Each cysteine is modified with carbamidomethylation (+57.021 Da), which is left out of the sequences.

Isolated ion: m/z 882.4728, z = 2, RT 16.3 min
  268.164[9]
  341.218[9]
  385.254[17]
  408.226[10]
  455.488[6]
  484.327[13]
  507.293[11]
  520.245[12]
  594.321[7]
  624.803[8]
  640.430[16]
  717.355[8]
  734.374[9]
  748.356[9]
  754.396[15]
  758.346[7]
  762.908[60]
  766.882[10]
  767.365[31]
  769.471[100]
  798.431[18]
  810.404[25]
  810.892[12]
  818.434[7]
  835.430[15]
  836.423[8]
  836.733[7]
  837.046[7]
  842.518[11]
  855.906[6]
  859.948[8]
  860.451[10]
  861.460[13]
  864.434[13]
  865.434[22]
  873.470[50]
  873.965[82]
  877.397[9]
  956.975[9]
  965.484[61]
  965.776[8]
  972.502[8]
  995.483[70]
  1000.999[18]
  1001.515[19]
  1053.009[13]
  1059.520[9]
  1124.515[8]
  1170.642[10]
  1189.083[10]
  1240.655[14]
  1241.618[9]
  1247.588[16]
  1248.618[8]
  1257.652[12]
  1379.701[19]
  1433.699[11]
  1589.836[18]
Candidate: PAAPAVSSGAADERVPLR
Certainty: near certain
Mods: none
Formula: C75H126N24O25
Matched intensity: 52%
Neutral mass: 1762.931 Da
Residues the ladder does not order: P1-A2, P4-A5, S8-D12, P16-L17
Assignments: 769.47 (y6), 873.97 (precursor-17(2+)), 995.48 (b12), 762.91 (y15(2+)), 873.47 (precursor-18(2+)), 1379.70 (b15), 798.43 (y16(2+)), 1589.84 (b17), 385.25 (y3), 640.43 (y5), 754.40 (y15-17(2+)), 484.33 (y4), 1257.65 (y12), 507.29 (b6), 1170.64 (y11), 408.23 (b5), 268.16 (internal PAV), 1124.52 (b13), 594.32 (b7)

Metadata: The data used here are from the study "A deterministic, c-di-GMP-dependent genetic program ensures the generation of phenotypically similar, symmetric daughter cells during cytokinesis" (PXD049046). The sample material stems from Myxococcus xanthus. The sample: material: cells; treatment: biotin 100 µM and cephalexin 35 µg/ml; time: 4 h; medium: 1% CTT liquid medium; extract: streptavidin enrichment of biotinylated proteins, on-bead tryptic digest. Digestion of the proteins employed trypsin. MS/MS on Orbitrap Exploris 480, fragmentation by HCD.